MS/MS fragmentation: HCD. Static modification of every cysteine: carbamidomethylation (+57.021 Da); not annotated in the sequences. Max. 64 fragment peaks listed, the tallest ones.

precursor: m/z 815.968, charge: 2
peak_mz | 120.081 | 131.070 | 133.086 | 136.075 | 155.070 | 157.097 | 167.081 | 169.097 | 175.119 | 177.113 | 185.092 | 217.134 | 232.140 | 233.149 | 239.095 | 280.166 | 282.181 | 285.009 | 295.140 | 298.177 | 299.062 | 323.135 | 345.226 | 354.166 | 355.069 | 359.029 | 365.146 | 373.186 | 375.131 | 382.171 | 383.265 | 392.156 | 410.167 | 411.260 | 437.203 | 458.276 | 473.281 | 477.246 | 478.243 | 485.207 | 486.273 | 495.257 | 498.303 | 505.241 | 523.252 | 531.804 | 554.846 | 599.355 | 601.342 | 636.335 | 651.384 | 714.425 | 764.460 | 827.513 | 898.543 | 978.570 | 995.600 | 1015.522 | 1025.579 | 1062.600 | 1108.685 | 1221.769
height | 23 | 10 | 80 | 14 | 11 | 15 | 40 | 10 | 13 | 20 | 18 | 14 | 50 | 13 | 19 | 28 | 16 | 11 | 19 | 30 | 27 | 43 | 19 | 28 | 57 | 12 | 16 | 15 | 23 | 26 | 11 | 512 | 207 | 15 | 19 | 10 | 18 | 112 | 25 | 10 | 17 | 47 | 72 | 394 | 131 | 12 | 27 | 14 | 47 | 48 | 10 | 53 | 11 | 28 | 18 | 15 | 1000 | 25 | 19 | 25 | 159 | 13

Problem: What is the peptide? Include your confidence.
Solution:
* (pyro)-QNPSLLPALLQQIGR | near certain

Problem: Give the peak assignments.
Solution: 157.097 PS-CO internal, 167.081 PS-H2O internal, 169.097 PA internal, 175.119 y1, 185.092 PS internal, 232.140 y2, 280.166 PSL-H2O internal, 282.181 LPA internal, 295.140 a3, 298.177 PSL internal, 323.135 b3, 345.226 y3, 382.171 a4, 392.156 b4-H2O, 410.167 b4, 411.260 PSLL internal, 473.281 y4, 495.257 a5, 498.303 y9^2, 505.241 b5-H2O, 523.252 b5, 554.846 y10^2, 601.342 y5, 636.335 b6, 651.384 PALLQQ internal, 714.425 y6, 827.513 y7, 898.543 y8, 978.570 y9-NH3, 995.600 y9, 1108.685 y10, 1221.769 y11

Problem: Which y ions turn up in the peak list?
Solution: y1, y2, y3, y4, y5, y6, y7, y8, y9, y10 and y11.

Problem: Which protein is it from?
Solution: UV excision repair protein RAD23 homolog B (RAD23B, P54727), residues 294 to 308.